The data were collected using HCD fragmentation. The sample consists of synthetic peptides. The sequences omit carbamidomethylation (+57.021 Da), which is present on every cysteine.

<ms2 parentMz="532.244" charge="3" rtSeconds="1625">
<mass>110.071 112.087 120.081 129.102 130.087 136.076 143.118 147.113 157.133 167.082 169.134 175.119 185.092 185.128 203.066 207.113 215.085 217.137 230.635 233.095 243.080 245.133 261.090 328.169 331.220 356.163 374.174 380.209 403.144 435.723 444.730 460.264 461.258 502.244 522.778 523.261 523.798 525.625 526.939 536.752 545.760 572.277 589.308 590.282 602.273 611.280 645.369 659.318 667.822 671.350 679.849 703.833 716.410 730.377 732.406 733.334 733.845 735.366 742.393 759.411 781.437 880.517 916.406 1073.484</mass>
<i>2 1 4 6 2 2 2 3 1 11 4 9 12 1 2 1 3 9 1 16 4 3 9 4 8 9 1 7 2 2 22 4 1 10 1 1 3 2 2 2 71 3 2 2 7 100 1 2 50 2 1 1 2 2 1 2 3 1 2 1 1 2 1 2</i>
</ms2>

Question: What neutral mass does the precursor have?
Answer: In daltons, 1593.710, from (m/z − 1.00728) × 3.

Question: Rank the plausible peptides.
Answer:
- EMIMSDEAVEERR	0.99

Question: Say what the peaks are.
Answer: 175.119 (y1+); 331.220 (y2+); 460.264 (y3+); 230.635 (y3++); 589.308 (y4+); 759.411 (y6+); 380.209 (y6++); 444.730 (y7++); 502.244 (y8++); 545.760 (y9++); 611.280 (y10++); 667.822 (y11++); 261.090 (b2+); 374.174 (b3+); 572.277 (y4-NH3+); 671.350 (y5-NH3+); 435.723 (y7-H2O++); 1073.484 (y9-NH3+); 536.752 (y9-H2O++); 602.273 (y10-H2O++); 243.080 (b2-H2O+); 356.163 (b3-H2O+); 233.095 (a2+); 203.066 (int SD); 217.137 (int MI-CO); 245.133 (int MI); 403.144 (int SDEA); 112.087 (R-NH3 immonium)

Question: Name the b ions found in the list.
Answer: b2 and b3.

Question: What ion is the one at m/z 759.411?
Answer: The ion y6+ accounts for m/z 759.411: the last 6 residues (AVEERR), charge 1+.